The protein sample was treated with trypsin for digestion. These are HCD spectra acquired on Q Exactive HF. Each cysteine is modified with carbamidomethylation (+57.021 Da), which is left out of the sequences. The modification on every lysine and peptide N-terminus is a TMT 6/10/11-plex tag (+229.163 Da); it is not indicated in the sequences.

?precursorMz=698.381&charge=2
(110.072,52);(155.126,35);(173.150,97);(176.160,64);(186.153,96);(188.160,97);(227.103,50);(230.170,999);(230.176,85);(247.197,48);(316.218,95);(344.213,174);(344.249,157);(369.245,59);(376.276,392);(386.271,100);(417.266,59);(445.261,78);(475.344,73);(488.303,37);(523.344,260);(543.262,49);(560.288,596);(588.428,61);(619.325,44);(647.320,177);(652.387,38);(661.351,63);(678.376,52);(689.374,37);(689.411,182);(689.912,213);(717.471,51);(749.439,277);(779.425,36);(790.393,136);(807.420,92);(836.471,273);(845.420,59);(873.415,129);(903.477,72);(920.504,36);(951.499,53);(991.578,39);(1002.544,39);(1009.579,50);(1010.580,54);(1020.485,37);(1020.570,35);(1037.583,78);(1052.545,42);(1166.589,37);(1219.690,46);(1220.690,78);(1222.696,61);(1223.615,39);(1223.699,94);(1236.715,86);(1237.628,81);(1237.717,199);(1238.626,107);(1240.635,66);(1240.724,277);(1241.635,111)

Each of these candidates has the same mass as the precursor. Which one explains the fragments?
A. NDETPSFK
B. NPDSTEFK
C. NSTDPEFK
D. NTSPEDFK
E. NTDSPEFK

NTDSPEFK (E).

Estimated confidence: 99%
Peak assignments: 230.170 = intact tag; 316.218 = a1; 344.213 = b1; 376.276 = y1; 417.266 = a2; 445.261 = b2; 523.344 = y2; 543.262 = b3-17; 560.288 = b3; 619.325 = a4; 647.320 = b4; 652.387 = y3; 689.374 = prec-18^2; 749.439 = y4; 836.471 = y5; 845.420 = a6; 873.415 = b6; 951.499 = y6; 1020.485 = b7; 1052.545 = y7
Probably mixed in: RYEEIVK, charge 2, m/z 697.92; its peaks: 475.344 = y2; 588.428 = y3; 678.376 = b3; 717.471 = y4; 807.420 = b4; 920.504 = b5; 1009.579 = y6